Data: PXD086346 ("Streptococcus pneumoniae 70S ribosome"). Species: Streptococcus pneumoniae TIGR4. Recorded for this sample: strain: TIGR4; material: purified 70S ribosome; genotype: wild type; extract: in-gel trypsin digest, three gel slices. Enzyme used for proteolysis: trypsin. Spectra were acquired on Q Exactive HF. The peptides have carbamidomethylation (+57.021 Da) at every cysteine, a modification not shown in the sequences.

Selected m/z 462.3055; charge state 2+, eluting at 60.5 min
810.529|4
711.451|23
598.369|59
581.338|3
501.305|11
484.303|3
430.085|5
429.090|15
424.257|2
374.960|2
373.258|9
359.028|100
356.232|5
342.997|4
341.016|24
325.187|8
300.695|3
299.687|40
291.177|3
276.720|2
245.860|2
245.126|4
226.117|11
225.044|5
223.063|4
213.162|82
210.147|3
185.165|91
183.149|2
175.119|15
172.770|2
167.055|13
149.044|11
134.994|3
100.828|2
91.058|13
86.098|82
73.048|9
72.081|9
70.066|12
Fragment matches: a2 (185.165), imm. L/I (86.098), b2 (213.162), y5 (598.369), y5^2 (299.687), y6 (711.451), y1 (175.119), imm. P (70.066), y4 (501.305), int PQ (226.117), imm. V (72.081), y3 (373.258), int PQV (325.187), y6^2 (356.232), y7 (810.529), y5-17^2 (291.177), y5-17 (581.338), int PQVV (424.257)
Suggested sequence: IVLPQVVR, 0.99
Mods: none | Elemental formula: C43H78N12O10 | Monoisotopic mass: 922.5964 Da | Share of listed intensity explained: 67% | Cleavages seen: 6 of 7 | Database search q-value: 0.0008 | Species: Streptococcus pneumoniae